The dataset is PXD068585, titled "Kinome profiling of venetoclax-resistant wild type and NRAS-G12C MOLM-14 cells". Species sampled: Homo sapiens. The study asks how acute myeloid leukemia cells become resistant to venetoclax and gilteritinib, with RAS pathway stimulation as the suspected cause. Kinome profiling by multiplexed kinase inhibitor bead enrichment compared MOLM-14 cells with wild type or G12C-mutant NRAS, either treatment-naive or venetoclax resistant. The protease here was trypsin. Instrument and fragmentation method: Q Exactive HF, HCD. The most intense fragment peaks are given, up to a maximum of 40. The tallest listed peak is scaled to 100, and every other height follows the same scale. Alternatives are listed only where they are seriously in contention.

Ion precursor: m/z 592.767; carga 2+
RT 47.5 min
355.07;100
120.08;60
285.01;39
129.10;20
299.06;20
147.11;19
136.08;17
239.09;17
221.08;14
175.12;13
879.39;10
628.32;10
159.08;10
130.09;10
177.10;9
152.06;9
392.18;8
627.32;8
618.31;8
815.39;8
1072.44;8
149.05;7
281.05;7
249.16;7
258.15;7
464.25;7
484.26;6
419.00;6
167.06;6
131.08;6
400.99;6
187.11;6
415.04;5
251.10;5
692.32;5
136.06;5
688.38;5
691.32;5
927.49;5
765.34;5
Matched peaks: 120.08: F immonium; 129.10: y1-18; 130.09: y1-17; 131.08: a2; 147.11: y1; 159.08: b2; 258.15: y2-17; 618.31: y5; 765.34: y6; 815.39: y7-64; 879.39: y7
Matches: {"TGFNM[Oxidation]DDLQK": "firm"}
Modified residues: oxidation on M5 | Molecular formula: C49H77N13O19S | Backbone bonds with an ion: 5 of 9 | Organism: Homo sapiens | Observed mass: 1183.519 Da | Residues whose order the peaks leave open: T1-G2, D6-Q9